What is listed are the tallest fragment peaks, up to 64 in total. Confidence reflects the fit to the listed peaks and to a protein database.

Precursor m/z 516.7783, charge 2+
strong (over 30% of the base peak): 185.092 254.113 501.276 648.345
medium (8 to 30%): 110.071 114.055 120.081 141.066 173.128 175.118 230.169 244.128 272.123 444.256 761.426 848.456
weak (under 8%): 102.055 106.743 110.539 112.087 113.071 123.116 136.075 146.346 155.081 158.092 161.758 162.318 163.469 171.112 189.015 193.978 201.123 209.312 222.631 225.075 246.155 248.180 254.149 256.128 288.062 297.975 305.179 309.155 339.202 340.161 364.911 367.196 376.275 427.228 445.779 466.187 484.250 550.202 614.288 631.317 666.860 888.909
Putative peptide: [+42.0106]-AASLFGPTAR
Confidence: 99%
Calculated monoisotopic mass: 1031.5400 Da; Precursor error: +2.0 ppm; Matched intensity: 79%; Cleavages seen: 8 of 9; Measured neutral mass: 1031.542 Da
Peak annotations: 648.345 -> y6; 254.113 -> b3-H2O; 501.276 -> y5; 185.092 -> b2; 175.118 -> y1; 114.055 -> b1; 120.081 -> F immonium; 272.123 -> b3; 173.128 -> int(SL-CO); 761.426 -> y7; 444.256 -> y4; 244.128 -> a3; 848.456 -> y8; 484.250 -> y5-NH3; 367.196 -> b4-H2O; 427.228 -> y4-NH3; 158.092 -> y1-NH3; 631.317 -> y6-NH3; 256.128 -> int(GPT); 246.155 -> y2; 155.081 -> int(GP); 112.087 -> R-NH3 immonium; 201.123 -> int(SL)

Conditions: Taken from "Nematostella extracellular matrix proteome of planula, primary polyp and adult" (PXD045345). Sample species: Nematostella vectensis. The sample: material: decellularized mesoglea (extracellular matrix). Enzyme: trypsin. Tandem mass spectra were obtained on Q Exactive.